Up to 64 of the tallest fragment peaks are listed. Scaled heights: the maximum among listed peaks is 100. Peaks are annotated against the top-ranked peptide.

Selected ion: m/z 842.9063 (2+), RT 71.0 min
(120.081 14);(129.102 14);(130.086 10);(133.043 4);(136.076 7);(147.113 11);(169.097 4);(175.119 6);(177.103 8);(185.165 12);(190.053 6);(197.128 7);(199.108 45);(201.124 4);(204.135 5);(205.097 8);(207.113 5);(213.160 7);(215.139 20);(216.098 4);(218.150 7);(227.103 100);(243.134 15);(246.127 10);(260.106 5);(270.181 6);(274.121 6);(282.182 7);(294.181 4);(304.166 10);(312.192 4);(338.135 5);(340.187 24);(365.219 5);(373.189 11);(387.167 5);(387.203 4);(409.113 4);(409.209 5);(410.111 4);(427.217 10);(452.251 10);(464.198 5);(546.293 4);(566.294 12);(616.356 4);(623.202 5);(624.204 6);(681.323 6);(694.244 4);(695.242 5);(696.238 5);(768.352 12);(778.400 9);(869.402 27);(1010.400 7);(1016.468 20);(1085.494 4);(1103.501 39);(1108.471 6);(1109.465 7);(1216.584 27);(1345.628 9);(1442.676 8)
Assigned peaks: 147.113 = y_1; 218.150 = y_2; 365.219 = y_3; 452.251 = y_4; 566.294 = y_5; 681.323 = y_6; 768.352 = y_7; 869.402 = y_8; 1016.468 = y_9; 1103.501 = y_10; 1216.584 = y_11; 1345.628 = y_12; 1442.676 = y_13; 243.134 = b_2; 340.187 = b_3; 129.102 = y_1-18; 130.086 = y_1-17; 201.124 = y_2-17; 1085.494 = y_10-18; 215.139 = a_2; 312.192 = a_3; 199.108 = internal-EP-28; 227.103 = internal-EP; 427.217 = internal-PEIS; 120.081 = imm. F
Suggested sequence: LEPEISFTSDNSFAK (confidence 0.99)
Modifications: none; Explained intensity: 66%; Bond coverage: 13 of 14; Residues whose order the peaks leave open: L1-E2

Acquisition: The sample material stems from Homo sapiens. Experimental condition: clinical group: histologically normal; time: fetal; material: liver; extract: basic reversed-phase peptide fractionation; method: basic reversed-phase fractionation, LTQ Orbitrap Elite; fraction: 02. Fragment ions were generated by HCD.